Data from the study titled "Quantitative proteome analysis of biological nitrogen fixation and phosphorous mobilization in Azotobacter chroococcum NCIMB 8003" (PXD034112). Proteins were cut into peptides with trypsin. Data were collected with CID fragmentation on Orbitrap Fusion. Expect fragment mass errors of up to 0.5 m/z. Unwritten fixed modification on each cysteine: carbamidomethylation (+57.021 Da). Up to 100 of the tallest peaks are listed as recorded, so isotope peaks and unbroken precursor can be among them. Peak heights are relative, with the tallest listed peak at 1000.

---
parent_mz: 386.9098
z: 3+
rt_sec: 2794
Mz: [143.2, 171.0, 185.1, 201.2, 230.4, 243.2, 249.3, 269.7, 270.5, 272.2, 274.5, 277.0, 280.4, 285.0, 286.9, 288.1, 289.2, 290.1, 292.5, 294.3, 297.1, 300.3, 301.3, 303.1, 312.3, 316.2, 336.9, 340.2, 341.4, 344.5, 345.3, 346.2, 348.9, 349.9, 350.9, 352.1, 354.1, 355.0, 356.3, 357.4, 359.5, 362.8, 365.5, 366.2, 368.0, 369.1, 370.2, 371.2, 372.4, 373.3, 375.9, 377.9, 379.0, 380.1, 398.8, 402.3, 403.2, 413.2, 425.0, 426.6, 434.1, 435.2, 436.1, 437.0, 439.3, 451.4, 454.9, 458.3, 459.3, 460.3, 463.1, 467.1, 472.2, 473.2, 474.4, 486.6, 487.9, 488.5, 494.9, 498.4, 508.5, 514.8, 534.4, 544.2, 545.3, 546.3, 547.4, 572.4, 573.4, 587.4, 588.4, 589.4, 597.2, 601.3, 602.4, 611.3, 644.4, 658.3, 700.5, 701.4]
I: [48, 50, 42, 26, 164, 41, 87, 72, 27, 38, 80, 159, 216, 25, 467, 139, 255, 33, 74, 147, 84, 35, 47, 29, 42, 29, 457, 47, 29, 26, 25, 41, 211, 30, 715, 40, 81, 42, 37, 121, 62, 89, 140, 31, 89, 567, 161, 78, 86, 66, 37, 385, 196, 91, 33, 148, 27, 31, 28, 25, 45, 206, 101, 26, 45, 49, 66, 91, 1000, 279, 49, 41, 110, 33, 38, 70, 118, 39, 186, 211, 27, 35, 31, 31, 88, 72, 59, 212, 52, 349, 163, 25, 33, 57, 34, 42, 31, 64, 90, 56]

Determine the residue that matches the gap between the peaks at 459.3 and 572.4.
The distance between the peaks is 113.1, which fits the residue mass of leucine or isoleucine (L/I), 113.1.

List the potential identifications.
YKVPVLGINR, probability 99%

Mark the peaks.
y(4)^2+ = 230.4; y(5)^2+ = 286.9; y(2) = 289.2; b(5)^2+ = 294.3; b(6)^2+ = 350.9; y(3) = 402.3; y(3) isotope = 403.2; y(4) = 459.3; y(4) isotope = 460.3; y(9)^2+ = 498.4; y(5) = 572.4; y(5) isotope = 573.4; b(5) = 587.4; b(5) isotope = 588.4; b(6) = 700.5